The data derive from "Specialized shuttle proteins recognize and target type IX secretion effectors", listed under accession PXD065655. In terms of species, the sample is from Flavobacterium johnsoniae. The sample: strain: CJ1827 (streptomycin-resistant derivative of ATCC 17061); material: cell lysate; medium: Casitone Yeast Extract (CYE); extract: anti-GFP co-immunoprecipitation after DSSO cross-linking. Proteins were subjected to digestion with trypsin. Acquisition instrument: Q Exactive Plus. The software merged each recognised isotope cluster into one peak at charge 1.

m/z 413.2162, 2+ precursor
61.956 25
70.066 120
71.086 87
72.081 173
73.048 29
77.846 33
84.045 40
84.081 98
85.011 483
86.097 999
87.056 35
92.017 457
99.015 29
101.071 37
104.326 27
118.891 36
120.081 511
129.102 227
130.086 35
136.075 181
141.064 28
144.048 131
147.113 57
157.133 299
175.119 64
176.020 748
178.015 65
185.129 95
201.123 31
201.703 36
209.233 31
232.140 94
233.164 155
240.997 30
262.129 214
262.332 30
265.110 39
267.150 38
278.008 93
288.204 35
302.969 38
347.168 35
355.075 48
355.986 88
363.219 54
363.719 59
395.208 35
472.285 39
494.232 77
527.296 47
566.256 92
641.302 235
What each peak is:
immonium L/I 86.097
immonium F 120.081
a2 157.133
y1 175.119
b2 185.129
y2 232.140
y3 347.168
y4 494.232
y5 641.302
Putative peptide: AIFFDGR
Certainty: very likely
Chemical formula: C39H56N10O10; Calculated mass: 824.4181 Da; Precursor mass error: -0.3 ppm; Backbone bonds with an ion: 5 of 6